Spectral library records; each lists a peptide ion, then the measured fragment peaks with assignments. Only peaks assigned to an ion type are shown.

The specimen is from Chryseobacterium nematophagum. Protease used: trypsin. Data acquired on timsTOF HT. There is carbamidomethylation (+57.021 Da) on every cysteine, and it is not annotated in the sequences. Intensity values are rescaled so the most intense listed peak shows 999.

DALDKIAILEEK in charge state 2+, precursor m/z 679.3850
1) 258.147; 15 "y2-H2O"
2) 276.156; 15 "y2"
3) 300.155; 20 "b3"
4) 387.185; 15 "y3-H2O"
5) 405.201; 23 "y3"
6) 415.183; 17 "b4"
7) 428.251; 16 "int(ALDK)"
8) 518.283; 52 "y4"
9) 529.810; 30 "y9++"
10) 543.275; 16 "b5"
11) 631.366; 49 "y5"
12) 638.352; 21 "b6-H2O"
13) 656.361; 90 "b6"
14) 670.379; 34 "p-H2O++"
15) 702.405; 169 "y6"
16) 727.400; 50 "b7"
17) 815.488; 152 "y7"
18) 840.484; 64 "b8"
19) 925.576; 15 "y8-H2O"
20) 943.585; 52 "y8"
21) 953.567; 23 "b9"
22) 1058.610; 77 "y9"
23) 1082.614; 20 "b10"
24) 1171.691; 13 "y10"
25) 1211.654; 14 "b11"
26) 1242.736; 77 "y11"
27) 1357.763; 999 "p"
Estimated confidence: high

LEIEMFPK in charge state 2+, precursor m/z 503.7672
1) 215.138; 80 "a2"
2) 243.133; 80 "b2"
3) 244.163; 62 "y2"
4) 391.232; 232 "y3"
5) 522.273; 115 "y4"
6) 651.317; 577 "y5"
7) 764.405; 999 "y6"
8) 875.441; 90 "y7-H2O"
9) 893.441; 416 "y7"
Estimated confidence: high

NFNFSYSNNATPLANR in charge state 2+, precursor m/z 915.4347
1) 289.159; 39 "y2"
2) 359.133; 37 "b3-NH3"
3) 360.201; 123 "y3"
4) 376.163; 168 "b3"
5) 495.238; 67 "a4"
6) 506.201; 31 "b4-NH3"
7) 523.230; 255 "b4"
8) 570.337; 999 "y5"
9) 610.263; 87 "b5"
10) 671.386; 421 "y6"
11) 742.424; 187 "y7"
12) 755.318; 184 "b6-H2O"
13) 756.303; 50 "b6-NH3"
14) 773.327; 82 "b6"
15) 775.870; 32 "y14-H2O++"
16) 776.374; 38 "y14-NH3++"
17) 856.463; 105 "y8"
18) 906.429; 34 "p-H2O++"
19) 970.510; 104 "y9"
20) 1040.522; 27 "y10-NH3"
21) 1057.539; 280 "y10"
22) 1142.458; 27 "b10-NH3"
23) 1159.483; 59 "b10"
24) 1220.601; 152 "y11"
25) 1243.503; 41 "b11-NH3"
26) 1260.534; 192 "b11"
27) 1307.635; 288 "y12"
28) 1454.704; 48 "y13"
29) 1568.747; 167 "y14"
30) 1829.857; 859 "p"
Estimated confidence: high

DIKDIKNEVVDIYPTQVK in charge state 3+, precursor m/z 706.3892
1) 426.239; 12 "int(PTQV)"
2) 471.259; 11 "int(DIKN)"
3) 472.243; 27 "b4"
4) 475.288; 12 "y4"
5) 519.284; 14 "b9-H2O++"
6) 572.342; 229 "y5"
7) 585.324; 45 "b5"
8) 713.422; 15 "b6"
9) 735.405; 205 "y6"
10) 773.417; 19 "b13++"
11) 799.468; 10 "a7"
12) 810.444; 13 "b7-NH3"
13) 827.463; 31 "b7"
14) 848.486; 67 "y7"
15) 880.972; 14 "y15++"
16) 956.507; 50 "b8"
17) 963.516; 162 "y8"
18) 1027.587; 65 "a9"
19) 1037.553; 29 "b9-H2O"
20) 1055.578; 91 "b9"
21) 1062.581; 51 "y9"
22) 1126.657; 46 "a10"
23) 1154.646; 88 "b10"
24) 1252.642; 19 "b11-NH3"
25) 1269.672; 189 "b11"
26) 1382.755; 86 "b12"
27) 1532.840; 16 "y13"
28) 1645.922; 24 "y14"
29) 1742.936; 10 "y15-H2O"
30) 1889.047; 180 "y16"
31) 2002.132; 62 "y17"
32) 2117.156; 999 "p"
Estimated confidence: high

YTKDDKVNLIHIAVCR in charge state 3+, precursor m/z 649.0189
1) 505.260; 147 "y4"
2) 539.287; 31 "b9++"
3) 560.982; 33 "y14+++"
4) 618.342; 251 "y5"
5) 623.266; 31 "b5"
6) 643.014; 49 "p-H2O+++"
7) 655.852; 26 "b11-NH3++"
8) 664.352; 66 "b11++"
9) 720.899; 45 "b12++"
10) 755.400; 405 "y6"
11) 768.409; 33 "y13-NH3++"
12) 776.913; 57 "y13++"
13) 840.968; 77 "y14++"
14) 850.424; 29 "b7"
15) 868.481; 69 "y7"
16) 1077.540; 24 "b9"
17) 1095.611; 44 "y9"
18) 1190.638; 33 "b10"
19) 1194.672; 30 "y10"
20) 1327.699; 108 "b11"
21) 1437.802; 68 "y12"
22) 1680.929; 169 "y14"
23) 1681.930; 253 "y14 iso1"
24) 1781.966; 208 "y15"
25) 1945.039; 999 "p"
Estimated confidence: high